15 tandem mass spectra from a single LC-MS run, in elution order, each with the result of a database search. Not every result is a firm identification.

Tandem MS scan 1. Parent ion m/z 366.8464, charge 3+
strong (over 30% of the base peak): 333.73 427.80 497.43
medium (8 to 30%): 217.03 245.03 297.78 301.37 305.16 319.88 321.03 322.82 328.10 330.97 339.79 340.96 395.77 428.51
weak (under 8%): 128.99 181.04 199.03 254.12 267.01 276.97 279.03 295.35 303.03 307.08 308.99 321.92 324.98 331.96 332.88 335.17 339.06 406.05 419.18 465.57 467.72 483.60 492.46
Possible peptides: {"DEM(ox)LSRGFK": 0.98}
Molecular formula: C46H75N13O16S; Calculated mass: 1097.5175 Da; Mass error: -0.2 ppm
Fragment annotation: 217.03 (a2); 245.03 (b2); 254.12 (y4^2); 297.78 (y5^2); 427.80 (y7^2); 492.46 (y8^2)

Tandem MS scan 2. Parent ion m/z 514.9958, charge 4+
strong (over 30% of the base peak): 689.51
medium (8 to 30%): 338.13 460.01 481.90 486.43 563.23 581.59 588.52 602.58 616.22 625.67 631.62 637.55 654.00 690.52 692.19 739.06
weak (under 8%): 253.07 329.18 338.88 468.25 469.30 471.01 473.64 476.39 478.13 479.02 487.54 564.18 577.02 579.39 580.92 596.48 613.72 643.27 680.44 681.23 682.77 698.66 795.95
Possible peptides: {"DHTNLVAMTRNEARYHE": 0.99}
Molecular formula: C85H133N29O29S; Calculated mass: 2055.9545 Da; Mass error: -0.2 ppm
Fragment annotation: 253.07 (b2); 460.01 (y7^2 or y11^3); 468.25 (b4); 581.59 (b5); 588.52 (y9^2); 602.58 (y15^3); 637.55 (b16^3); 654.00 (y10^2); 680.44 (b6); 689.51 (y11^2); 692.19 (b12^2); 739.06 (y12^2)

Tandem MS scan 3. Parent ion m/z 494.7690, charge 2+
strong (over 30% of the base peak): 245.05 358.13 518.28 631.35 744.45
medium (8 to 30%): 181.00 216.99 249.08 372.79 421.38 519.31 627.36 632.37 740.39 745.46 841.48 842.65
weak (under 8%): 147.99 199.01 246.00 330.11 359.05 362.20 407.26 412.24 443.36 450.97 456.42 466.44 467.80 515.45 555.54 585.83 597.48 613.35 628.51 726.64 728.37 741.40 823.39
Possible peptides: {"DEIIRITE": 0.99}
Molecular formula: C42H73N11O16; Calculated mass: 987.5237 Da; Mass error: -0.2 ppm
Fragment annotation: 147.99 (y1); 216.99 (a2); 245.05 (b2); 249.08 (y2); 330.11 (a3); 358.13 (b3); 359.05 (b3+i); 362.20 (y3); 372.79 (y6^2); 421.38 (b7^2); 518.28 (y4); 519.31 (y4+i); 613.35 (y5-18); 627.36 (b5); 628.51 (b5+i); 631.35 (y5); 632.37 (y5+i); 740.39 (b6); 741.40 (b6+i); 744.45 (y6); 745.46 (y6+i); 823.39 (b7-18); 841.48 (b7); 842.65 (b7+i)

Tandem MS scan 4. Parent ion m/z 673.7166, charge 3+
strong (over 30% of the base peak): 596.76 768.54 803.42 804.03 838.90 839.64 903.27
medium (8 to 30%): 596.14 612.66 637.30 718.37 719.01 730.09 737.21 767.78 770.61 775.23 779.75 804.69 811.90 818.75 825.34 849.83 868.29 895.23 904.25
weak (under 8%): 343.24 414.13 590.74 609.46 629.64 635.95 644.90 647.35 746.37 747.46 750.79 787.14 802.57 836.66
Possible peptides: {"DVQAAVTSIKSRRTIQFV": 0.90}
Molecular formula: C88H151N27O27; Calculated mass: 2018.1273 Da; Mass error: +0.3 ppm
Fragment annotation: 343.24 (b3); 414.13 (b4); 718.37 (y12^2); 746.37 (y6-17); 767.78 (y13^2); 803.42 (y14^2); 838.90 (y15^2); 903.27 (y16^2)

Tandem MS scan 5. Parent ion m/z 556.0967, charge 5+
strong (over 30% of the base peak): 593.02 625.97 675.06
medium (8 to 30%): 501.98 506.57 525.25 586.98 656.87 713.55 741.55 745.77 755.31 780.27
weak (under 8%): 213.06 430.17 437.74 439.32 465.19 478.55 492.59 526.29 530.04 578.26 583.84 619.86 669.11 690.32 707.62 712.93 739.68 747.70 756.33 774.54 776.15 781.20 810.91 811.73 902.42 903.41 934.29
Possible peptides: {"DGKEIPDFVLNREPYRHATVLVAH": 0.99}
Molecular formula: C125H194N36O36; Calculated mass: 2775.4456 Da; Mass error: +0.5 ppm
Fragment annotation: 430.17 (b4); 439.32 (y4); 525.25 (b5-18); 583.84 (y10^2); 593.02 (y15^3); 625.97 (y16^3); 675.06 (y17^3); 745.77 (y19^3); 755.31 (b7); 756.33 (b7+i); 780.27 (b20^3); 902.42 (b8); 903.41 (b8+i)

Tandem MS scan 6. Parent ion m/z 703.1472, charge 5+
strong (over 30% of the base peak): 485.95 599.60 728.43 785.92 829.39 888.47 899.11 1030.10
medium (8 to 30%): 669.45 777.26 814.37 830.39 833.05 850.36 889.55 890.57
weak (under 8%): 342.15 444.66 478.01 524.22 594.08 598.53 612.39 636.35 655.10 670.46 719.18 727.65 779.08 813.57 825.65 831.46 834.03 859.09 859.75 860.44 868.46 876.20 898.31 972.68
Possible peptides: {"DTVMRWVPKAEWGC(cam)PEDPSGRYQAGHVAALK": 0.90}
Molecular formula: C155H235N45O45S2; Calculated mass: 3510.6925 Da; Mass error: +2.0 ppm
Fragment annotation: 599.60 (y17^3); 779.08 (b13^2); 850.36 (y16^2); 859.09 (b14^2); 888.47 (b7); 889.55 (b7+i)

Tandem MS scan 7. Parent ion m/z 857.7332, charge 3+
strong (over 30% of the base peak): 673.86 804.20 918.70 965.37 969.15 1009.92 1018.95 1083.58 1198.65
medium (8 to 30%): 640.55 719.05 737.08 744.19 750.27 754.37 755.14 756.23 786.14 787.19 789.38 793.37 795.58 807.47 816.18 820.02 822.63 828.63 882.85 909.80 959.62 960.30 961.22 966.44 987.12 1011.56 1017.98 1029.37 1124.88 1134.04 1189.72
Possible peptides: {"DWKNSKEAFSNEAVSAATVETESA": 0.90}
Molecular formula: C109H167N29O43; Calculated mass: 2570.1773 Da; Mass error: +0.2 ppm
Fragment annotation: 719.05 (b12^2); 754.37 (b13^2); 789.38 (y8-18); 804.20 (b14^2); 807.47 (y8); 882.85 (b16^2); 918.70 (b17^2); 959.62 (b8); 965.37 (y10); 966.44 (y10+i); 969.15 (b18^2); 1018.95 (b19^2)

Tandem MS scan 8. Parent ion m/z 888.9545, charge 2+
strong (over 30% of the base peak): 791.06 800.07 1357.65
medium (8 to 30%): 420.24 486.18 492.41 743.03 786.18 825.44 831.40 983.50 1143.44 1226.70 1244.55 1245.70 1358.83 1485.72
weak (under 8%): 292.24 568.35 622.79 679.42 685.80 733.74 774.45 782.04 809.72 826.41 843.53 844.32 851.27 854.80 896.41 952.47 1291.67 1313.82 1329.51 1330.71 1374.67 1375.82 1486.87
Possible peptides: {"DLTRPLEASC(cam)TLKLC(cam)": 0.99}
Molecular formula: C74H129N21O25S2; Calculated mass: 1775.8910 Da; Mass error: +1.9 ppm
Fragment annotation: 292.24 (y2); 420.24 (y3); 486.18 (b4); 492.41 (b9^2); 622.79 (b11^2); 679.42 (b6-17); 791.06 (b14-18^2); 800.07 (b14^2); 825.44 (b7); 826.41 (b7+i); 831.40 (y14^2); 896.41 (b8); 952.47 (y8); 983.50 (b9); 1143.44 (b10); 1226.70 (b11-18); 1244.55 (b11); 1245.70 (b11+i); 1291.67 (y11); 1357.65 (b12); 1358.83 (b12+i); 1485.72 (b13); 1486.87 (b13+i)

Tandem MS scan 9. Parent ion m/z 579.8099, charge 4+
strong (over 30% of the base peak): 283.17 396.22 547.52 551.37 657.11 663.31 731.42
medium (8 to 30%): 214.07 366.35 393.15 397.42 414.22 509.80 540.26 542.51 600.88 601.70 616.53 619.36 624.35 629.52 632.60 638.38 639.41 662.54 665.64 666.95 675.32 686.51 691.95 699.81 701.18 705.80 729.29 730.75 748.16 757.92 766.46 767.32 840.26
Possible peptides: {"DSKGIHFAMEFLHKNTKSLL": 0.99}
Molecular formula: C105H166N28O29S; Calculated mass: 2315.2096 Da; Mass error: +0.4 ppm
Fragment annotation: 600.88 (y10^2); 632.60 (b11^2); 638.38 (b6); 639.41 (b6+i); 665.64 (y11^2); 675.32 (y6); 730.75 (y12^2); 766.46 (y13^2); 840.26 (y14^2)

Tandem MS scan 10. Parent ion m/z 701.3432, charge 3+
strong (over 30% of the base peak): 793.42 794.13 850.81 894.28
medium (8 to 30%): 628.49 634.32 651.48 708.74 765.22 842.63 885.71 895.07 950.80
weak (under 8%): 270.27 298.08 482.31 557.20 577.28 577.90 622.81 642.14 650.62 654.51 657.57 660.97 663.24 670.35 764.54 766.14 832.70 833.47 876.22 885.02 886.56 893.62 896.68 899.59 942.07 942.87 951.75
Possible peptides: {"DSLSNGIDFSSSITRARFE": 0.90}
Molecular formula: C89H140N26O33; Calculated mass: 2101.0076 Da; Mass error: +0.1 ppm
Fragment annotation: 298.08 (b3-18); 557.20 (b6-17); 577.28 (y10^2); 634.32 (y17^3); 670.35 (b7-17); 708.74 (y12^2); 765.22 (y13^2); 793.42 (y14^2); 850.81 (y15^2); 894.28 (y16^2); 950.80 (y17^2)

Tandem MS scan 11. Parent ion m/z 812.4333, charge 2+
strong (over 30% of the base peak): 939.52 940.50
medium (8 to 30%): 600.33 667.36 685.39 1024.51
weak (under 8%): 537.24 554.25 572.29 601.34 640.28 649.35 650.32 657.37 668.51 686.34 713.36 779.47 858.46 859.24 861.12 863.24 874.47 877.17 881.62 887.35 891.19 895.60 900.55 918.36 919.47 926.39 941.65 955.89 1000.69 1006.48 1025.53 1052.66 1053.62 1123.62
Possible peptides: {"DGSIQAIPEIPQDLK": 0.90}
Molecular formula: C71H118N18O25; Calculated mass: 1622.8516 Da; Mass error: +0.3 ppm
Fragment annotation: 554.25 (b6-18); 572.29 (b6); 600.33 (y5); 601.34 (y5+i); 657.37 (a7); 667.36 (b7-18); 668.51 (b7-18+i); 685.39 (b7); 686.34 (b7+i); 713.36 (y6); 939.52 (y8); 940.50 (y8+i); 1006.48 (b10-18); 1024.51 (b10); 1025.53 (b10+i); 1052.66 (y9); 1053.62 (y9+i); 1123.62 (y10)

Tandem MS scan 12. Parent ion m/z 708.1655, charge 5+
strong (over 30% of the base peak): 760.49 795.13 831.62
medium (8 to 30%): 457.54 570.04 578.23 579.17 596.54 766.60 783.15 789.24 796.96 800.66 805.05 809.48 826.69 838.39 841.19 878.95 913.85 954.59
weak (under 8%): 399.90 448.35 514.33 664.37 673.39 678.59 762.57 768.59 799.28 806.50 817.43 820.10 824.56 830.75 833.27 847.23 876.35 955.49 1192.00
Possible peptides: {"DTSTRTHNLEPYFESFINNLRRRVDQLKS": 0.60}
Fragment annotation: 457.54 (b8^2); 578.23 (b10^2); 762.57 (y18^3); 795.13 (y19^3); 799.28 (b7); 806.50 (y13^2); 913.85 (y22^3); 954.59 (b16-18^2); 1192.00 (y19^2)

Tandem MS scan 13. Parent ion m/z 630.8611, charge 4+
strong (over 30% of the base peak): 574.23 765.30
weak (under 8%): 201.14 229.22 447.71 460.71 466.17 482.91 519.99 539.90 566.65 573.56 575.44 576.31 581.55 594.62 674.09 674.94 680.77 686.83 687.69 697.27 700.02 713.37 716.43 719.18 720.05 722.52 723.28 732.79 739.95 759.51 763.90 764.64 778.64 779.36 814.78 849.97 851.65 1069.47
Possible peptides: {"DLPVRIQAALALQPLMRHLEVH": 0.90}
Molecular formula: C113H190N34O29S; Calculated mass: 2519.4159 Da; Mass error: -0.2 ppm
Fragment annotation: 201.14 (a2); 482.91 (b9^2); 722.52 (y12^2)

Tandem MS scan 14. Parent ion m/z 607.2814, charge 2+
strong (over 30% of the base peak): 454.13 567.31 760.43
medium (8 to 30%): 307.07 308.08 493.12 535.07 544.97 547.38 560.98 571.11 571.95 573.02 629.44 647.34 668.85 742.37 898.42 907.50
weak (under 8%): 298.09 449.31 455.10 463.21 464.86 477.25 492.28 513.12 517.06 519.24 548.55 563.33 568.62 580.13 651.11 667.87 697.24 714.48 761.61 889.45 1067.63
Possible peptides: {"DSLPSFIFC(cam)AG": 0.99}
Molecular formula: C55H80N12O17S; Calculated mass: 1212.5485 Da; Mass error: -0.2 ppm
Fragment annotation: 298.09 (b3-18); 307.07 (y3); 454.13 (y4); 455.10 (y4+i); 567.31 (y5); 629.44 (b6-18); 647.34 (b6); 714.48 (y6); 742.37 (b7-18); 760.43 (b7); 761.61 (b7+i); 889.45 (b8-18); 898.42 (y8); 907.50 (b8); 1067.63 (b9)

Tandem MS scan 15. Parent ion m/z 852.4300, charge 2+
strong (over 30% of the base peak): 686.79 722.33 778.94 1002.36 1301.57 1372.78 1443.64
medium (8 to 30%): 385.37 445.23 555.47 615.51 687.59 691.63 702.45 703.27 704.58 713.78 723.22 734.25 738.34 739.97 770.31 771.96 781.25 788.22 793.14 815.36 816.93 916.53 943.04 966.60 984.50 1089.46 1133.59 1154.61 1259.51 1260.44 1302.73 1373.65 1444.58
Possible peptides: {"DVSTPAGC(cam)TISGLLALE": 0.99}
Molecular formula: C72H122N18O27S; Calculated mass: 1702.8448 Da; Mass error: +0.4 ppm
Fragment annotation: 445.23 (y4); 615.51 (y6); 702.45 (y7); 703.27 (y7+i); 770.31 (b8-18); 788.22 (b8); 815.36 (y8); 916.53 (y9); 1002.36 (b10); 1089.46 (b11); 1133.59 (y11); 1259.51 (b13); 1260.44 (b13+i); 1301.57 (y13); 1302.73 (y13+i); 1372.78 (b14); 1373.65 (b14+i); 1443.64 (b15); 1444.58 (b15+i)

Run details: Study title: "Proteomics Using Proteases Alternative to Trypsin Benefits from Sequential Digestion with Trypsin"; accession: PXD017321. The sample was taken from Schizosaccharomyces pombe OY26. Sample details: strain: oy26; material: whole cell lysate; extract: in-gel digest with AspN. The sample was digested using Asp-N. The measurements used LTQ Orbitrap Elite as the mass spectrometer and CID for fragmentation. Low-resolution MS/MS; allow 0.5 m/z on fragment masses.